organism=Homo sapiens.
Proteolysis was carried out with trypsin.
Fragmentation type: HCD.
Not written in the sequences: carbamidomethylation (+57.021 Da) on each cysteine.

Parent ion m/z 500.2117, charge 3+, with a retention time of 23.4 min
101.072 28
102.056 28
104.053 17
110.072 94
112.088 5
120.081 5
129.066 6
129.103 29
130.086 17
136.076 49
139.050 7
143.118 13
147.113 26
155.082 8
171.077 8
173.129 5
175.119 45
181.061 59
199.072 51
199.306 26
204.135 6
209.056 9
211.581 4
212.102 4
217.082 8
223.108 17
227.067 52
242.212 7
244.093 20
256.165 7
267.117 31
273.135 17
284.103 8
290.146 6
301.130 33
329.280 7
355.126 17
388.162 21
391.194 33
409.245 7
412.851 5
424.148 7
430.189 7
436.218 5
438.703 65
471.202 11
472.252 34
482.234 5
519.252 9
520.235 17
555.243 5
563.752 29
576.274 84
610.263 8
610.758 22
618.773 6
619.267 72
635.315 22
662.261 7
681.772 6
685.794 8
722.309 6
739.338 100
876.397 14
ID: QDQ[Deamidated]SYHYGQTDR (85%); Q[Deamidated]DQSYHYGQTDR (10%)
The site of the modification is ambiguous.
Calculated monoisotopic mass: 1497.6120 Da | Precursor mass error: +0.8 ppm | Matched intensity: 64% | Bond coverage: 10 of 11 | Protein match: Repetin (RPTN, Q6XPR3) | Location: 301-312
Annotated peaks under the best match:
a1	101.072
immonium H	110.072
immonium R-NH3	112.088
immonium Y	136.076
y1	175.119
Q[Deamidated]S-H2O internal	199.072
Q[Deamidated]S internal	217.082
b2-NH3	227.067
b2	244.093
YH-CO internal	273.135
y2	290.146
YH internal	301.130
b3-H2O	355.126
SYH internal	388.162
y3	391.194
y7-NH3^2	430.189
y7^2	438.703
y4	519.252
y8^2	520.235
y9-NH3^2	555.243
y9^2	563.752
y5	576.274
y10-H2O^2	619.267
y6-NH3	722.309
y6	739.338
y7	876.397